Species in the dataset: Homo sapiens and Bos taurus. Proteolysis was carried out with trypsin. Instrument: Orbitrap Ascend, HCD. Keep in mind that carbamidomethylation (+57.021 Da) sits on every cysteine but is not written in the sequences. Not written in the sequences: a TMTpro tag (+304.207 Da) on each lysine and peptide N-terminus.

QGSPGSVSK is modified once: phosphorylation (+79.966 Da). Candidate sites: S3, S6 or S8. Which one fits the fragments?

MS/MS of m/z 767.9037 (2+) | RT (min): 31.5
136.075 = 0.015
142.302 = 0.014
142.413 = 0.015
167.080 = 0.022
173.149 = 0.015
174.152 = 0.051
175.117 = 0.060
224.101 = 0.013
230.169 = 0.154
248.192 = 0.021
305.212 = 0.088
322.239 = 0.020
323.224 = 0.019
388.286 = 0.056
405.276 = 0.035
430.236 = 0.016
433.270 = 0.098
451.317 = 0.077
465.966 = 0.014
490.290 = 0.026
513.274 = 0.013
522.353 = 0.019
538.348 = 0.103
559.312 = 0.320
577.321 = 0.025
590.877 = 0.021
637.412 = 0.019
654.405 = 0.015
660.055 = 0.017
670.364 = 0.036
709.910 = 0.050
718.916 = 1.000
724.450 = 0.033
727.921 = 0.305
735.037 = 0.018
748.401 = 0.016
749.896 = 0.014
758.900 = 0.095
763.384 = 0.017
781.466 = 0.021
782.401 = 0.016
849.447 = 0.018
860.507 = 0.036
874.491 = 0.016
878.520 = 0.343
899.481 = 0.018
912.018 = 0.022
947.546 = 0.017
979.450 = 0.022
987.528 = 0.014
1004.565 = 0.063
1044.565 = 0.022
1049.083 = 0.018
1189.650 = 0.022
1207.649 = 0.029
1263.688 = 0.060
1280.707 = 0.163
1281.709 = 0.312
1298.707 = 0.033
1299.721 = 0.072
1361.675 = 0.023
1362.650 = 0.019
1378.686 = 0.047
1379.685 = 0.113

Assigned site S3: QGS[+79.9663]PGSVSK. The ion evidence from y4 at 724.450, y5 at 781.466 and y6 at 878.520 matches a modified S3 and not a modification on S6. With the modification on S3 there is a fit to y2 at 538.348, y4 at 724.450 and y6 at 878.520; with it on S8 there is not.

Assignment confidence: 0.99
Explained peaks: intact tag at 305.212; a1 at 405.276; b1 at 433.270; y1 at 451.317; b2 at 490.290; y2 at 538.348; b3-H3PO4 at 559.312; y3 at 637.412; precursor-H3PO4^2+ at 718.916; y4 at 724.450; precursor-H2O^2+ at 758.900; y5 at 781.466; y6-H2O at 860.507; y6 at 878.520; b7-H3PO4 at 899.481; y7-H3PO4 at 947.546; b7-H2O at 979.450; y8-H3PO4 at 1004.565